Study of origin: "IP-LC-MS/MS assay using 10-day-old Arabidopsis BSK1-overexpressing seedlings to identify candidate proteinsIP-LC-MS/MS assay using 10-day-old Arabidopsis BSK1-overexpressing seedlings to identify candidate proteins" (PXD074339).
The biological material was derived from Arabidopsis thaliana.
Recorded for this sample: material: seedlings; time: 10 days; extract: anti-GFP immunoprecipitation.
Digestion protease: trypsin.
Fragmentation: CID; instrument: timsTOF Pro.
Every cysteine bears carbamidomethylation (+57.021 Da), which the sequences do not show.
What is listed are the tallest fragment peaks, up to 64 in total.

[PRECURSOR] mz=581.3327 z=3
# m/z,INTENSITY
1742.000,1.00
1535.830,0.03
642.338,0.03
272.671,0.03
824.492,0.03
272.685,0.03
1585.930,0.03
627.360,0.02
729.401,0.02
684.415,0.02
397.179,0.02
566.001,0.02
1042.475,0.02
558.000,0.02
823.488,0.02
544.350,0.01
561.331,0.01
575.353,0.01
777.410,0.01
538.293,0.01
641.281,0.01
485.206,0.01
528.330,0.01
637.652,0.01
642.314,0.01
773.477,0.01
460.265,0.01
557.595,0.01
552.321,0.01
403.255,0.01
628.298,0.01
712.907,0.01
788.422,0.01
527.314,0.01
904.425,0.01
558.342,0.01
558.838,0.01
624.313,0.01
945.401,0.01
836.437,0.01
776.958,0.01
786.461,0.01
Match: ATQGRIPVFLDGGVRR
Estimated confidence: 60%
Neutral mass: 1740.976 Da
Interpreted peaks:
272.671  y5^2
460.265  y8^2
527.314  y5-NH3
627.360  b6
642.338  y6-NH3
712.907  y13-NH3^2
823.488  b8